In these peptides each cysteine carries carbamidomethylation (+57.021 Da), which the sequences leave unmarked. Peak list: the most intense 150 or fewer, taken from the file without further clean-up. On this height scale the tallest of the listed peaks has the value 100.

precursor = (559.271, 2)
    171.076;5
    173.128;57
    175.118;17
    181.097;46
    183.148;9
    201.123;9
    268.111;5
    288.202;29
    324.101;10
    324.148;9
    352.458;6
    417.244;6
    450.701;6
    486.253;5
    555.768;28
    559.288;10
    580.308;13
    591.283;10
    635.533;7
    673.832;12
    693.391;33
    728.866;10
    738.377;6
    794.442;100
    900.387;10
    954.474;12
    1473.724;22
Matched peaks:
m/z 175.12: y1
m/z 288.20: y2
m/z 417.24: y3
m/z 580.31: y4
m/z 693.39: y5
m/z 794.44: y6
m/z 954.47: y7
m/z 324.10: b2
Top hit: YCTLYELR [0.99]
Intensity explained: 45%; Cleavages seen: 7 of 7; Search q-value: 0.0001; Residues the ladder does not order: none

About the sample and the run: Sampled organism(s): Caenorhabditis elegans. Sample details: material: whole worm lysate, RNA bait pulldown; time: gravid adult; medium: NGM plates with E. coli HB101. Proteins were proteolysed with trypsin. These spectra were measured on Q Exactive. These are deconvoluted peaks, so an ion of higher charge, the precursor included, can appear at its 1+ m/z.